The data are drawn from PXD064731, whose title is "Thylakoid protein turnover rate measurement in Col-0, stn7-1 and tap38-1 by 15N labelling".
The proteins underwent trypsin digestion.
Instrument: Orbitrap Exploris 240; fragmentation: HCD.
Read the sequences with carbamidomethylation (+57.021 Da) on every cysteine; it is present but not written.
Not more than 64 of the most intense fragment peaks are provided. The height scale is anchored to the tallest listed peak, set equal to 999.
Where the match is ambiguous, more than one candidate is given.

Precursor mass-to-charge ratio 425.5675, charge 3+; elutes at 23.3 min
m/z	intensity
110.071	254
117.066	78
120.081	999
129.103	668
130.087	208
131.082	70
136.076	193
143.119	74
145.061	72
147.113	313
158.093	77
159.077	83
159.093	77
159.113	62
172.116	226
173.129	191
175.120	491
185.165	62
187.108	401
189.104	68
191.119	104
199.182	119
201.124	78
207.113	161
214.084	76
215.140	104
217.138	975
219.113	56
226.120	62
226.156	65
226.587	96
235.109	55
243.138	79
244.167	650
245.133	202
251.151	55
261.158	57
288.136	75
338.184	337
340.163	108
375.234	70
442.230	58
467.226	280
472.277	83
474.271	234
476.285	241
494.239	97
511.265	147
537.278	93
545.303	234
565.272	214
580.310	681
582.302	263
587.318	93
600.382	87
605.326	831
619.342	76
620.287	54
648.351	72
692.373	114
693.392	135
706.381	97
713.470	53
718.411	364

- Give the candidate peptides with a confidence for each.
  - KNPGNALLEYR (99%)

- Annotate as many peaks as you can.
  imm Y	136.076
y1-NH3	158.093
y1	175.120
b2-NH3	226.120
y2	338.184
internal PGNA	340.163
y3	467.226
b5-NH3	494.239
b5	511.265
b6-NH3	565.272
y4	580.310
b6	582.302
y5	693.392